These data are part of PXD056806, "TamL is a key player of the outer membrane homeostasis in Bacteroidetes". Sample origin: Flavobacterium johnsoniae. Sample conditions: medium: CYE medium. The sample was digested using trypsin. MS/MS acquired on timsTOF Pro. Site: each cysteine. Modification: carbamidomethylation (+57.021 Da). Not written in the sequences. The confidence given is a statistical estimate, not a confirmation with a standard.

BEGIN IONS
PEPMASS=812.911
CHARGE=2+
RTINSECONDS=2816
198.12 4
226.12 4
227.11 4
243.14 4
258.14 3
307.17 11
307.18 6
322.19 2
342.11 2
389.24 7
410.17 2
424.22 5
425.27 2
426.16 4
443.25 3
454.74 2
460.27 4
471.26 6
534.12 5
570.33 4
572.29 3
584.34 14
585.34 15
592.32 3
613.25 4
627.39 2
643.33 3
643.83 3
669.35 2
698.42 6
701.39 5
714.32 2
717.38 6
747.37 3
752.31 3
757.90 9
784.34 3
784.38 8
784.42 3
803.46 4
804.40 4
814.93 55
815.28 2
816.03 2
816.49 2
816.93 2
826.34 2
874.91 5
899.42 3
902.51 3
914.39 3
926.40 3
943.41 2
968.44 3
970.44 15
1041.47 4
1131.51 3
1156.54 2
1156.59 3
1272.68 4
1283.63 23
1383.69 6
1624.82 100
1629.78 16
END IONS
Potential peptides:
  NKVEIAADDDTILAH, 99%
Modifications: none
Formula: C69H113N19O26
Cleavages seen: 9 of 14
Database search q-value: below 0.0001
Measured neutral mass: 1623.807 Da
Order not shown by the fragments: N1-K2, D10-L13, A14-H15
Matched peaks:
mz,ion
227.11,y2 +AH
669.35,y6
784.38,y7 +D
899.42,y8 +D
970.44,y9 +A
1041.47,y10 +A
1283.63,y12 +EI
243.14,b2 +NK
471.26,b4 +VE
584.34,b5 +I
747.37,y14-NH3^2+
226.12,b2-NH3
804.40,prec-NH3^2+
1624.82,prec